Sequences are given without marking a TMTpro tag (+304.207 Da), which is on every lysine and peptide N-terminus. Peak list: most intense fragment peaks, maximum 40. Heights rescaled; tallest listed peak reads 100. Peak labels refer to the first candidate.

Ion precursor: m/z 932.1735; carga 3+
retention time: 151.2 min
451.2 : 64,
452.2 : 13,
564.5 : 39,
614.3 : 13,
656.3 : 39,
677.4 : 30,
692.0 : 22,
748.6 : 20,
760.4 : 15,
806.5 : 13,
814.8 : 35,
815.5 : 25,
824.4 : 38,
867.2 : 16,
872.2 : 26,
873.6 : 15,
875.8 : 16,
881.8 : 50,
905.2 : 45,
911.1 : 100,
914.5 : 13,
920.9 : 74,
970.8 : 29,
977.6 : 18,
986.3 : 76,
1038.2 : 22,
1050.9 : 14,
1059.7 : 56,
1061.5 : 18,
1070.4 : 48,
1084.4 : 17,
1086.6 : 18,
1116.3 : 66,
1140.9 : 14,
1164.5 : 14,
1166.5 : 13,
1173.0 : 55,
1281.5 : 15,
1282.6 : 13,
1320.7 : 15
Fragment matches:
451.2  y(1) +K
564.5  y(2) +I
677.4  y(3) +L
824.4  y(4) +M[Oxidation]
1166.5  y(7) +NDI
1070.4  y(16) 2+
656.3  b(3) +ITH
814.8  b(12) 2+
872.2  b(13) 2+ +N
986.3  b(15) 2+ +DI
1059.7  b(16) 2+ +M[Oxidation]
1116.3  b(17) 2+ +L
1173.0  b(18) 2+ +I
692.0  b(10)-H2O 2+
748.6  y(10) 2+ or b(11)-H2O 2+
1050.9  b(16)-NH3 2+ or b(16)-H2O 2+
1061.5  y(16)-NH3 2+ or y(16)-H2O 2+
1281.5  y(8) or b(9)-H2O
452.2  y(1) M+1
Leading candidate: ITHPNFNGNTLDNDIM[Oxidation]LIK
Certainty: 0.99
Formula: C111[13C]14H202N28[15N]4O37S
Calculated mass: 2793.4980 Da
Mass error: +0.2 ppm
Cleavages seen: 7 of 18
Organism: Sus scrofa

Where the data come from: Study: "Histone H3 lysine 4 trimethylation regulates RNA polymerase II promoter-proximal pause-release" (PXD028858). The specimen is from Mus musculus. The sample: strain: E14 embryonic stem cells, DPY30-mAID; material: cells; extract: immunoprecipitate; mixed conditions: vehicle (DMSO) 0 h and auxin 8 h; anti-RNA polymerase II and IgG control pull-downs. Digestion protease: trypsin. Acquired on Orbitrap Fusion Lumos with CID. Fragments were measured at unit resolution, so match them within 0.5 m/z.